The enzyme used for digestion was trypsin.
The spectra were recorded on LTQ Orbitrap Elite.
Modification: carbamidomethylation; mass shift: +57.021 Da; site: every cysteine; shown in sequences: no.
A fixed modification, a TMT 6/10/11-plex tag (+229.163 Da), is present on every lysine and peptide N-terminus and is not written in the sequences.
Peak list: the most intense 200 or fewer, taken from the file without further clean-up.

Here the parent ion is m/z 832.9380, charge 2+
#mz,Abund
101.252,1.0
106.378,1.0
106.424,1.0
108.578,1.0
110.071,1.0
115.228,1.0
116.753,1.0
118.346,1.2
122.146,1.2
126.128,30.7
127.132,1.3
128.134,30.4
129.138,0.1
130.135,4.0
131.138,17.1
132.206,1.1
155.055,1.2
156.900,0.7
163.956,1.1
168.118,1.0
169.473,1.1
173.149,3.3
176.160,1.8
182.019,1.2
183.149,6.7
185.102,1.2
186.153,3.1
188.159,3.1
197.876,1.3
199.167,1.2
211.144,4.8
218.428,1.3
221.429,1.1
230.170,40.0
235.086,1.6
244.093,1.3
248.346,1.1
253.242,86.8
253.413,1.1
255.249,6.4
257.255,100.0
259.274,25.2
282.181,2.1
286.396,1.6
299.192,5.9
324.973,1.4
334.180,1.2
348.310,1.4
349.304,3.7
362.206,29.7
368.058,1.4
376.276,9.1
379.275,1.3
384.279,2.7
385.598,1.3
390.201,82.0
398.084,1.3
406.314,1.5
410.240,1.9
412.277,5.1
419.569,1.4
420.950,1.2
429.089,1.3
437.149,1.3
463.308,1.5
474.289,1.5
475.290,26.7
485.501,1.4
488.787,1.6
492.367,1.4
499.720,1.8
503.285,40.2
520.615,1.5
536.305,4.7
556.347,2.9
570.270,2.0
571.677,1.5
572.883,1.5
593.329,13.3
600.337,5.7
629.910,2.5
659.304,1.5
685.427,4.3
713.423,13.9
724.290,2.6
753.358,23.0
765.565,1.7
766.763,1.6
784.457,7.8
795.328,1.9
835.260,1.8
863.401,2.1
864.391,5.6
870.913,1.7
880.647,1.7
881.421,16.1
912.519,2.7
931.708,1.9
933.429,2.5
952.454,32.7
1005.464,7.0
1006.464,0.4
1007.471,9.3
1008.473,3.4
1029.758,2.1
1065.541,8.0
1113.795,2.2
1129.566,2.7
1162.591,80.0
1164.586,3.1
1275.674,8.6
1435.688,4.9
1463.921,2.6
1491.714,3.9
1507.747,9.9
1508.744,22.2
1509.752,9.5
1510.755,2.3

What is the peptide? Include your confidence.
CIPIAQCGCK
Estimated probability: 99%

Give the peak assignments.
[(126.128, "tag reporter"), (127.132, "tag reporter"), (128.134, "tag reporter"), (129.138, "tag reporter"), (130.135, "tag reporter"), (131.138, "tag reporter"), (183.149, "IP-28 internal"), (211.144, "IP internal"), (230.170, "intact tag"), (282.181, "PIA internal"), (362.206, "a1"), (376.276, "y1"), (390.201, "b1"), (410.240, "PIAQ internal"), (475.290, "a2"), (503.285, "b2"), (536.305, "y2"), (570.270, "PIAQC internal"), (593.329, "y3"), (600.337, "b3"), (685.427, "a4"), (713.423, "b4"), (753.358, "y4"), (784.457, "b5"), (864.391, "y5-17"), (881.421, "y5"), (912.519, "b6"), (952.454, "y6"), (1065.541, "y7"), (1129.566, "b8"), (1162.591, "y8"), (1275.674, "y9")]

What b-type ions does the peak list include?
b1, b2, b3, b4, b5, b6 and b8.

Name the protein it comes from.
Uncharacterized protein (MGAL_10B067132, A0A8B6CJ24), residues 446 to 455.

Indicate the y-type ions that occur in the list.
y1, y2, y3, y4, y5, y6, y7, y8 and y9.

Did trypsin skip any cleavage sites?
No missed cleavages.